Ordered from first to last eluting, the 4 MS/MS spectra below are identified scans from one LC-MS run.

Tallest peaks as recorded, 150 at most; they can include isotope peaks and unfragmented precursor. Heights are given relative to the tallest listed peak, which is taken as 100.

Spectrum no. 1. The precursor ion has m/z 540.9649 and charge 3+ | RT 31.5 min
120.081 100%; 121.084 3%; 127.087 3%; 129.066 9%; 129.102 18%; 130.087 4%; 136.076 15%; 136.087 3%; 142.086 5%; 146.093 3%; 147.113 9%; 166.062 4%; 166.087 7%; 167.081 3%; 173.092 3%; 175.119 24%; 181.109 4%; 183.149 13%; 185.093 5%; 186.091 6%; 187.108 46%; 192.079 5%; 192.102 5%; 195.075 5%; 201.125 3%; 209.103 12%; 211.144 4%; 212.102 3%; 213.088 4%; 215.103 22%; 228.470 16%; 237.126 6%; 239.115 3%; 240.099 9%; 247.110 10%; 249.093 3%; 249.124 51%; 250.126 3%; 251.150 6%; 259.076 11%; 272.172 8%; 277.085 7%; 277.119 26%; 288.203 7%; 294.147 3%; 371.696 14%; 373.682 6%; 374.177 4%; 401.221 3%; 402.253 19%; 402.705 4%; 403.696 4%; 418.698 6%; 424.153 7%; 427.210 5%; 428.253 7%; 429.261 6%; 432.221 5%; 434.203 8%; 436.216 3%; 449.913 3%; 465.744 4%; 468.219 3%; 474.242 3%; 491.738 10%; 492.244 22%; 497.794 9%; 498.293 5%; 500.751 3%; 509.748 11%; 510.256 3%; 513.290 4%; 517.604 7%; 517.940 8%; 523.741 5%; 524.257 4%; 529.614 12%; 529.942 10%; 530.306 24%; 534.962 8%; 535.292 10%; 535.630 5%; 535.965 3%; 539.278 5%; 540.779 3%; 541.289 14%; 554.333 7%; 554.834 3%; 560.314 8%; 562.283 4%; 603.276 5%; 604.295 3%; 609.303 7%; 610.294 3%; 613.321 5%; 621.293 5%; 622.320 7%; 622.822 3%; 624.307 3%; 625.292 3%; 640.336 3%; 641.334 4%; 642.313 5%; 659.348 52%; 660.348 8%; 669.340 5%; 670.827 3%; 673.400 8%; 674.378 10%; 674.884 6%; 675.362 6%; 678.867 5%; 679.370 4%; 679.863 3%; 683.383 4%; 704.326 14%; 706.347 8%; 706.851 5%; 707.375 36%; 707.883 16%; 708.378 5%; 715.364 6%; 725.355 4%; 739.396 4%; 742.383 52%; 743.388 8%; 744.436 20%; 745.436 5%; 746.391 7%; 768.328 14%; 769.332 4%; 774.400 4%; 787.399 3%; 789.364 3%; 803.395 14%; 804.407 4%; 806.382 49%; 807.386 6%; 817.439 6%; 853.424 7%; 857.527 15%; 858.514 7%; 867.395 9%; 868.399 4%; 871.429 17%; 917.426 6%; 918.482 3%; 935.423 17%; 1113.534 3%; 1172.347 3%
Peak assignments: 175.119 [y1 +R]; 432.221 [y3 +QE]; 560.314 [y4 +K]; 673.400 [y5 +L]; 744.436 [y6 +A]; 857.527 [y7 +L]; 497.794 [y8²⁺ +H]; 554.333 [y9²⁺ +L]; 674.378 [y11-NH3²⁺]; 239.115 [b2-H2O]; 240.099 [b2-NH3]; 609.303 [b5-H2O]; 373.682 [b6-H2O²⁺]; 374.177 [b6-NH3²⁺]; 465.744 [b8-H2O²⁺]; 534.962 [parent-H2O³⁺]; 535.292 [parent-NH3³⁺]; 498.293 [y8²⁺ M+1]; 535.630 [parent-NH3³⁺ M+1]; 535.965 [parent-NH3³⁺ M+2]; 554.834 [y9²⁺ M+1]; 674.884 [y11-NH3²⁺ M+1]; 745.436 [y6 M+1]
Possible peptides:
1) QQQELHLALKQER	90%
Theoretical neutral mass: 1619.8744 Da
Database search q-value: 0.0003
Taxon: Homo sapiens
Measured neutral mass: 1619.873 Da
Further peaks fit a co-eluting peptide: FEM(+15.99)EQNLR (2+, m/z 541.75): 277.119 [b2]; 288.203 [y2]; 424.153 [b3]; 530.306 [y4]; 659.348 [y5]; 806.382 [y6]; 935.423 [y7]

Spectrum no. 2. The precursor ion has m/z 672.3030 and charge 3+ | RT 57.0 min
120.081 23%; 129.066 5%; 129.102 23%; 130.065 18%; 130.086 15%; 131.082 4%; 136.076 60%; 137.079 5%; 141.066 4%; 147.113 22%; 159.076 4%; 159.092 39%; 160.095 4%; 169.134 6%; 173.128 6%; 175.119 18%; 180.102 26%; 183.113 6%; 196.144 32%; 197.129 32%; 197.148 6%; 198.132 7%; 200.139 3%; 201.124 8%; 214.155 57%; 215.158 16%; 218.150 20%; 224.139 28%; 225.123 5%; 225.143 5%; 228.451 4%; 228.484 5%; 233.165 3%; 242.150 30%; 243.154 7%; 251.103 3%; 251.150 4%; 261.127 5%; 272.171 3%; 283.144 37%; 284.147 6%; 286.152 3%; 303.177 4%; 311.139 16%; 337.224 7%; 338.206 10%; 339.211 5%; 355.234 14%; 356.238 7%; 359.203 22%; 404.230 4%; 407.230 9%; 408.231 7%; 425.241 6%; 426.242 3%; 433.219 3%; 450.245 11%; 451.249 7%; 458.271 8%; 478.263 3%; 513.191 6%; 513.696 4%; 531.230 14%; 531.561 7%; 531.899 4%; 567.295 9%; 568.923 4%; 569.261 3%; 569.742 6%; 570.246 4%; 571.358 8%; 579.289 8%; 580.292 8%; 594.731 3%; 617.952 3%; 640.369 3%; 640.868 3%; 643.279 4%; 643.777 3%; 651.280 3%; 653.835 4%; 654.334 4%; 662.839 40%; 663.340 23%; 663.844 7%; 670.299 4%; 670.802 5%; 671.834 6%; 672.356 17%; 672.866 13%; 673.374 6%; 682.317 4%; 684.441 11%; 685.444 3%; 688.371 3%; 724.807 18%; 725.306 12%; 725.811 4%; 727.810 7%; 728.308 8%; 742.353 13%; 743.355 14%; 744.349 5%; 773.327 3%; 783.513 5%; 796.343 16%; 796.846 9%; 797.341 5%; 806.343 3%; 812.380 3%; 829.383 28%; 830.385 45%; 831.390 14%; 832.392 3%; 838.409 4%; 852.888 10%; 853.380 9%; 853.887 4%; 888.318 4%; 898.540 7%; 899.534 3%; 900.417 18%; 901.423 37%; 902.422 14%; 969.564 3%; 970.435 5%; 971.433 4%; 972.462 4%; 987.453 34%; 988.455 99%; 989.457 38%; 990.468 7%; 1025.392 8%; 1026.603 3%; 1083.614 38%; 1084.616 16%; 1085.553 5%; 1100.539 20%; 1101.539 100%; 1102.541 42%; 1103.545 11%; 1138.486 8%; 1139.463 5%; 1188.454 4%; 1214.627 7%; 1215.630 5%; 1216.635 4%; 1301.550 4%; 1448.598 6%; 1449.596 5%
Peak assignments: 147.113 [y1 +K]; 218.150 [y2 +A]; 404.230 [y3 +W]; 567.295 [y4 +Y]; 682.317 [y5 +D]; 838.409 [y7 +GV]; 670.299 [y11²⁺]; 727.810 [y12²⁺ +D]; 796.343 [y13²⁺ +H]; 531.230 [y13³⁺]; 852.888 [y14²⁺ +L]; 568.923 [y14³⁺]; 617.952 [y15³⁺ +F]; 311.139 [b2 +YF]; 1448.598 [b12]; 724.807 [b12²⁺]; 806.343 [b13²⁺ +Y]; 129.102 [y1-H2O]; 130.086 [y1-NH3]; 200.139 [y2-H2O]; 201.124 [y2-NH3]; 773.327 [b6-H2O]; 283.144 [a2]; 120.081 [imm. F]; 136.076 [imm. Y]; 159.092 [imm. W]; 137.079 [imm. Y M+1]; 160.095 [imm. W M+1]; 284.147 [a2 M+1]; 531.561 [y13³⁺ M+1]; 531.899 [y13³⁺ M+2]; 569.261 [y14³⁺ M+1]; 670.802 [y11²⁺ M+1]; 725.306 [b12²⁺ M+1]; 725.811 [b12²⁺ M+2]; 728.308 [y12²⁺ M+1]; 796.846 [y13²⁺ M+1]; 797.341 [y13²⁺ M+2]; 1449.596 [b12 M+1]
Possible peptides:
1) YFLHDDRDDGVDYWAK	99%
Theoretical neutral mass: 2013.8857 Da
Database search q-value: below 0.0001
Taxon: Homo sapiens
Measured neutral mass: 2013.887 Da
Further peaks fit a co-eluting peptide: QLLSASYEFQR (2+, m/z 671.34): 175.119 [y1]; 242.150 [b2]; 303.177 [y2]; 355.234 [b3]; 450.245 [y3]; 579.289 [y4]; 742.353 [y5]; 829.383 [y6]; 900.417 [y7]; 987.453 [y8]; 1100.539 [y9]

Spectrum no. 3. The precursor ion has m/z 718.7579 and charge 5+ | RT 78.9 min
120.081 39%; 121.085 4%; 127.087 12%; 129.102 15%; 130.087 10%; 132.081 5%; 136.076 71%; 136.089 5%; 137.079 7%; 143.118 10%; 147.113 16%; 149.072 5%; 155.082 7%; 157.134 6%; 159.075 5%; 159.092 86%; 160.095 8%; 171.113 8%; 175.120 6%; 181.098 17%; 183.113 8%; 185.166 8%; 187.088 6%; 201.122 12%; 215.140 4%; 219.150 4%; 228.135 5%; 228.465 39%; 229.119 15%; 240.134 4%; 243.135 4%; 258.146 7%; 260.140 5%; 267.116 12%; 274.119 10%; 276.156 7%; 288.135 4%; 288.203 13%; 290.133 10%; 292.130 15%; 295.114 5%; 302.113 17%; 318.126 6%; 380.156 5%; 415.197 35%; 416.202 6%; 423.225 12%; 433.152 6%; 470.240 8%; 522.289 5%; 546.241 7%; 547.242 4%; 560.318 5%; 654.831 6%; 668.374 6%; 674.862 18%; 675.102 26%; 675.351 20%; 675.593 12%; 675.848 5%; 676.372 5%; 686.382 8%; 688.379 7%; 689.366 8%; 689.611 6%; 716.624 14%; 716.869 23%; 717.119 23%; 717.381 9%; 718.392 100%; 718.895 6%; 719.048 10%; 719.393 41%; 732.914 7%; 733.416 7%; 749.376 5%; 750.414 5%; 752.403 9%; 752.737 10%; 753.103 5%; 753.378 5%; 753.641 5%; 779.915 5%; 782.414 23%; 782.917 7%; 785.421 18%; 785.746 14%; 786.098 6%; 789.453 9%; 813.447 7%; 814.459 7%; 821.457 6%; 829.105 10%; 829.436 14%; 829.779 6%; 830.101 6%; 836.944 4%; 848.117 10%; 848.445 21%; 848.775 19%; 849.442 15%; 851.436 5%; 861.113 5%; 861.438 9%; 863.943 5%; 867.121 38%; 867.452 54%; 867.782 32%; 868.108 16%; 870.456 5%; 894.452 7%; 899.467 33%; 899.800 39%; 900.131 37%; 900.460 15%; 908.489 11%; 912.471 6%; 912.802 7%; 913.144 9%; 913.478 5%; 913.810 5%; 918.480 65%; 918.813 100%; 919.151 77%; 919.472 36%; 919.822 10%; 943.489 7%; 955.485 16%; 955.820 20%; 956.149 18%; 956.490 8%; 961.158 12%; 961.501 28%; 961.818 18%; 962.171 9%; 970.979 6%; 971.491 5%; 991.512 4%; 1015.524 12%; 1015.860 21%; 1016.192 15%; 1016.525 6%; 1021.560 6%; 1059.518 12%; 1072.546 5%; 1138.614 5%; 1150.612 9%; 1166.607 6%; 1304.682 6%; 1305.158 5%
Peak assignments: 147.113 [y1 +K]; 276.156 [y2 +E]; 423.225 [y3 +F]; 522.289 [y4 +V]; 813.447 [y6 +KY]; 1138.614 [y9 +PID]; 676.372 [y11²⁺ +GR]; 732.914 [y12²⁺ +L]; 789.453 [y13²⁺ +L]; 752.403 [y18³⁺]; 785.421 [y19³⁺ +V]; 829.105 [y20³⁺ +M]; 848.117 [y21³⁺ +G]; 867.121 [y22³⁺ +G]; 899.467 [y23³⁺ +P]; 918.480 [y24³⁺ +G]; 961.158 [y25³⁺ +Q]; 1015.524 [y26³⁺ +Y]; 229.119 [b2 +LD]; 415.197 [b3 +W]; 546.241 [b4 +M]; 129.102 [y1-H2O]; 130.087 [y1-NH3]; 258.146 [y2-H2O]; 201.122 [a2]; 127.087 [int GP-CO]; 143.118 [int LG-CO]; 155.082 [int GP]; 171.113 [int LG]; 267.116 [int MY-CO]; 274.119 [int DW-CO]; 290.133 [int WM-CO]; 292.130 [int YQ]; 295.114 [int MY]; 302.113 [int DW]; 318.126 [int WM]; 433.152 [int DWM]; 120.081 [imm. F]; 136.076 [imm. Y]; 159.092 [imm. W]; 121.085 [imm. F M+1]; 137.079 [imm. Y M+1]; 160.095 [imm. W M+1]; 416.202 [b3 M+1]; 547.242 [b4 M+1]; 733.416 [y12²⁺ M+1]; 752.737 [y18³⁺ M+1]; 829.436 [y20³⁺ M+1]; 848.445 [y21³⁺ M+1]; 848.775 [y21³⁺ M+2]; 867.452 [y22³⁺ M+1]; 867.782 [y22³⁺ M+2]; 899.800 [y23³⁺ M+1]; 900.131 [y23³⁺ M+2]; 900.460 [y23³⁺ M+3]; 918.813 [y24³⁺ M+1]; 919.151 [y24³⁺ M+2]; 961.501 [y25³⁺ M+1]; 1015.860 [y26³⁺ M+1]; 1016.192 [y26³⁺ M+2]; 1016.525 [y26³⁺ M+3]
Possible peptides:
1) LDWMYQGPGGMVNRDEYLLGRPIDKYVFEK	99%
Theoretical neutral mass: 3588.7534 Da
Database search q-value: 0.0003
Taxon: Homo sapiens
Measured neutral mass: 3588.753 Da

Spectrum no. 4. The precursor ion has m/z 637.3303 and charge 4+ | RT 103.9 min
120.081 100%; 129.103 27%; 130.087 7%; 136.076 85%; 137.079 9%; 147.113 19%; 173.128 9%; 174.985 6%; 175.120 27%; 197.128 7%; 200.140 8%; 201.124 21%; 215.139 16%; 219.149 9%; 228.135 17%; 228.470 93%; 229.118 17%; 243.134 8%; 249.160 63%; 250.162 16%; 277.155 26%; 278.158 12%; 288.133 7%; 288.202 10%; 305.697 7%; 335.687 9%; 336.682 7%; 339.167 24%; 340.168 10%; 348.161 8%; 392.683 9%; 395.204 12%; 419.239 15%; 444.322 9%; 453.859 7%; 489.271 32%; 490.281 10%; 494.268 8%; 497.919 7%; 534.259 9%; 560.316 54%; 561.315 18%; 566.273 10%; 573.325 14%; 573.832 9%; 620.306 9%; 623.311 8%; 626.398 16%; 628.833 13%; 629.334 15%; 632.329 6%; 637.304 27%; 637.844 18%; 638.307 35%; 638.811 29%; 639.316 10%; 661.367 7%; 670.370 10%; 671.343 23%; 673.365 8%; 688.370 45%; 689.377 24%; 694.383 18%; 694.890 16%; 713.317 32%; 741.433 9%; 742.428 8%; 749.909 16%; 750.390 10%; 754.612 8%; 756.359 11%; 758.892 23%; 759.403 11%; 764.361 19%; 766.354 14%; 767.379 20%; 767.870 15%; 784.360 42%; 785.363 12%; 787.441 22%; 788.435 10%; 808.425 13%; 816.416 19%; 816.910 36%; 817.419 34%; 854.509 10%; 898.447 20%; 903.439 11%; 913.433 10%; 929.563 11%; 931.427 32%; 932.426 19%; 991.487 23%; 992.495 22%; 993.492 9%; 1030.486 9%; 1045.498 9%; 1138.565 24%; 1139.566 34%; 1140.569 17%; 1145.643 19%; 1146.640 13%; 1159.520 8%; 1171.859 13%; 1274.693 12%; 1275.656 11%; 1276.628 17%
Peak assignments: 147.113 [y1 +K]; 444.322 [y4 +LAL]; 929.563 [y8]; 1145.643 [y10 +SE]; 573.325 [y10²⁺]; 1274.693 [y11 +E]; 694.383 [y12²⁺ +L]; 713.317 [b7]; 784.360 [b8 +A]; 392.683 [b8²⁺]; 931.427 [b9 +F]; 1030.486 [b10 +V]; 1159.520 [b11 +E]; 129.103 [y1-H2O]; 130.087 [y1-NH3]; 628.833 [y11-H2O²⁺]; 629.334 [y11-NH3²⁺]; 749.909 [y13-H2O²⁺]; 750.390 [y13-NH3²⁺]; 566.273 [b6-H2O]; 348.161 [b7-H2O²⁺]; 766.354 [b8-H2O]; 913.433 [b9-H2O]; 756.359 [a8]; 489.271 [int FVEL]; 120.081 [imm. F]; 573.832 [y10²⁺ M+1]; 694.890 [y12²⁺ M+1]; 785.363 [b8 M+1]; 932.426 [b9 M+1]; 1146.640 [y10 M+1]
Possible peptides:
1) EGRPSGEAFVELESEEEVKLALK	90%
Theoretical neutral mass: 2545.2912 Da
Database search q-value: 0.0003
Taxon: Homo sapiens
Measured neutral mass: 2545.292 Da

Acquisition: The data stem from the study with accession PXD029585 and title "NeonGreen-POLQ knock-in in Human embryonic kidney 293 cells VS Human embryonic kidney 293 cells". The sample was sourced from Homo sapiens. The sample: strain: HEK-293T; material: nuclear extract; extract: mNeonGreen-Trap immunoprecipitation. Proteolysis was carried out with trypsin. Precursors were fragmented using HCD; instrument: Orbitrap Exploris 480.